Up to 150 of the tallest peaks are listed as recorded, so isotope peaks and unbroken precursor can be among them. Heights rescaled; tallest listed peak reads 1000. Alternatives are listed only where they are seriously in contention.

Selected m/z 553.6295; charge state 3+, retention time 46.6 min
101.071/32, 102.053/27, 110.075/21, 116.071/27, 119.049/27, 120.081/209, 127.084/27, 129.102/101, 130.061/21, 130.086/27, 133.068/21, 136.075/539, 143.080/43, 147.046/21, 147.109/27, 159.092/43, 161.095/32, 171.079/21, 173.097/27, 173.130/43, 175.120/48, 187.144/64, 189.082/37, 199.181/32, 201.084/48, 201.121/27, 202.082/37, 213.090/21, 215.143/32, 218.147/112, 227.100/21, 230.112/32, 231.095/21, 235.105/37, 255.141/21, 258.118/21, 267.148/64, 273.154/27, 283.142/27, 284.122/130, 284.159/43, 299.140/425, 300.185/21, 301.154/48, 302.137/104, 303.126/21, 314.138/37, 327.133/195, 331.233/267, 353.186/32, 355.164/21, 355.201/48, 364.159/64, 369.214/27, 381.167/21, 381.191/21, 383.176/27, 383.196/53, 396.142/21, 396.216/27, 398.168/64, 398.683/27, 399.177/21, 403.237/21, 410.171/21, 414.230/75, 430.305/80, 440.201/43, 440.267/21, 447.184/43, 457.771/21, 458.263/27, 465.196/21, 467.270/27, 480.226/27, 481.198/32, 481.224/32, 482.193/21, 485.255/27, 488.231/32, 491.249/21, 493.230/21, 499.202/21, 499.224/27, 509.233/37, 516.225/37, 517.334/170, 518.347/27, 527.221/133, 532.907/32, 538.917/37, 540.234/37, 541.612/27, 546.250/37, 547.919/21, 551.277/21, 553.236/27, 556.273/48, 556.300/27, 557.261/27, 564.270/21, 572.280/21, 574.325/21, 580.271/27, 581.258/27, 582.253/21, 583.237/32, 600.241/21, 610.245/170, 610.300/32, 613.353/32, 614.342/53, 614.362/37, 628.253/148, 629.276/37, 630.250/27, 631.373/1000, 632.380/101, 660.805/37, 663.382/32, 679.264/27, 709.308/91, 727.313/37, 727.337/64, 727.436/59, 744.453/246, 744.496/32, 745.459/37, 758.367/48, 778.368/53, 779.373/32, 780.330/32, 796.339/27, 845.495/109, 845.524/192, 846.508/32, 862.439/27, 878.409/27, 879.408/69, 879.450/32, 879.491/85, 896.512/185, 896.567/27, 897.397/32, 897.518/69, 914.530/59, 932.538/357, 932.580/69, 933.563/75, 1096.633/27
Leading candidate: YYAETVSTLNSVLAK, very strong
Precursor mass error: +6.2 ppm
Intensity explained: 53%
Bond coverage: 12 of 14
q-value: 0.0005
Neutral mass: 1657.867 Da
Ions assigned:
218.147 → y2
331.233 → y3
430.305 → y4
517.334 → y5
631.373 → y6
744.453 → y7
845.495 → y8
932.538 → y9
327.133 → b2
398.168 → b3
527.221 → b4
628.253 → b5
727.337 → b6
129.102 → y1-H2O
130.086 → y1-NH3
201.121 → y2-NH3
613.353 → y6-H2O
614.342 → y6-NH3
727.436 → y7-NH3
914.530 → y9-H2O
457.771 → y9-H2O++
458.263 → y9-NH3++
610.245 → b5-H2O
709.308 → b6-H2O
796.339 → b7-H2O
897.397 → b8-H2O
299.140 → a2
202.082 → NS internal
231.095 → ET internal
235.105 → YA internal
414.230 → LNSV internal
465.196 → YAET internal
102.053 → immonium E
136.075 → immonium Y
632.380 → y6 isotope
745.459 → y7 isotope

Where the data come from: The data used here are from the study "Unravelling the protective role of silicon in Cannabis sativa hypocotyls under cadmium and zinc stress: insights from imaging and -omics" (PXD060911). organism=Cannabis sativa. About 50 mg hypocotyl lysed (PreOmics iST), homogenized, sequentially extracted into 3 cell wall protein fractions, Bradford quantified, 50 µg digested (iST); nanoLC (Eksigent NanoLC-425) coupled to TripleTOF 6600+. Sample conditions: material: hypocotyl; treatment: cadmium + silicon. Protease: trypsin. Setup: TripleTOF 6600, CID.